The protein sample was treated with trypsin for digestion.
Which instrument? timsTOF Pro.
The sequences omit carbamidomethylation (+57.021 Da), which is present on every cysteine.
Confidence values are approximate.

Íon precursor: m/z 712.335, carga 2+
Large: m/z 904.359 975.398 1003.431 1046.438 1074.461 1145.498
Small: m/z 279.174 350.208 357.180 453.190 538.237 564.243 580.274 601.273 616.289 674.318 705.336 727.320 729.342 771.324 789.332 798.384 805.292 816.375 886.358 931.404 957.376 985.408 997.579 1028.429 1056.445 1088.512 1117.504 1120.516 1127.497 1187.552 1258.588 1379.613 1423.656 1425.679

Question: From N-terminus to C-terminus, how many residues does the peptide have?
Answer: Residues: 13.

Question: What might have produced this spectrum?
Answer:
#1 VDDSKEDDVAALF	firm

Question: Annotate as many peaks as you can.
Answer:
y2 279.174
y3 350.208
b7 789.332
b8 904.359
b9 1003.431
b10 1074.461
b11 1145.498
b12 1258.588
b7-18 771.324
b8-18 886.358
b9-18 985.408
b10-18 1056.445
b11-18 1127.497
b11-18(2+) 564.243
a11 1117.504
internal DVAA 357.180